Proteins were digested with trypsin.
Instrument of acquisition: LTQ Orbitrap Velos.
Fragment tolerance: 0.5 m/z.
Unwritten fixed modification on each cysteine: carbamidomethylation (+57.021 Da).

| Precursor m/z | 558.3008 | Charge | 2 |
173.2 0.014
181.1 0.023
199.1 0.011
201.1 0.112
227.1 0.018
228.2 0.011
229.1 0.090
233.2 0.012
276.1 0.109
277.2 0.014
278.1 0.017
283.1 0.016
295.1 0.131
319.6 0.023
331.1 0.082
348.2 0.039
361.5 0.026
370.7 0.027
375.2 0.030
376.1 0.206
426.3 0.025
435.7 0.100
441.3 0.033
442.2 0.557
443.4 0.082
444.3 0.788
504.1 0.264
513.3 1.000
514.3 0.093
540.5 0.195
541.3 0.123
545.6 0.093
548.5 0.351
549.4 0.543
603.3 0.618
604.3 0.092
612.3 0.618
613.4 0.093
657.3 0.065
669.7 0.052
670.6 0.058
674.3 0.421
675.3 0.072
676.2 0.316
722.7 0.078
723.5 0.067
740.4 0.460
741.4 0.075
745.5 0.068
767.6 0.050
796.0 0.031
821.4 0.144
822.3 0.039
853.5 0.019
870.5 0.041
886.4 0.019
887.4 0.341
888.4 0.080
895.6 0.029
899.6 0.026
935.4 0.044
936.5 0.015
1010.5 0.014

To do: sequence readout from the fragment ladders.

The neutral mass of the precursor (m/z 558.3008, 2+) is 1114.587 Da.

y series | from C-terminus | start H2O + H+ (19.018):
y? 181.1: +162.1 = unidentified residues
y? 295.1: +114.0 = N
y? 442.2: +147.1 = F
y? 513.3: +71.1 = A
y? 612.3: +99.0 = V
y? 740.4: +128.1 = K/Q
y? 887.4: +147.0 = F
Last y -> MH+ (whole peptide): 228.2 = a gap that fits D + L/I, or E + V, or M + P, or N + N (order open)

From the N-terminus, the b series, with one proton (1.007) as its origin:
b2 229.1: +228.1 = a gap that fits D + L/I, or E + V, or M + P, or N + N (order open)
b3 376.1: +147.0 = F
b4 504.1: +128.0 = K/Q
b5 603.3: +99.2 = V
b6 674.3: +71.0 = A
b7 821.4: +147.1 = F
b8 935.4: +114.0 = N
Last b ion to whole peptide (MH+, less water): 162.2 = unidentified residues

The steps fix <228.1>F(K/Q)VAFN<162.1>, where a mass stands for residues that they leave open.

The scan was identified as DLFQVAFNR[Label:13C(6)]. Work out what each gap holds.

228.1 Da is DL, whose residues add up to 228.111.
162.1 Da is R[Label:13C(6)], whose residues add up to 162.121.
Whole peptide: calculated 1114.587 Da, measured 1114.587.

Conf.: 99%
Peak labels:
mz,ion
181.1,y1
201.1,a2
229.1,b2
295.1,y2
348.2,a3
370.7,y6^2
376.1,b3
442.2,y3
443.4,y3+i
444.3,y7^2
504.1,b4
513.3,y4
514.3,y4+i
549.4,precursor-H2O^2
603.3,b5
604.3,b5+i
612.3,y5
613.4,y5+i
657.3,b6-NH3
674.3,b6
675.3,b6+i
740.4,y6
741.4,y6+i
821.4,b7
822.3,b7+i
870.5,y7-NH3
887.4,y7
888.4,y7+i
935.4,b8
936.5,b8+i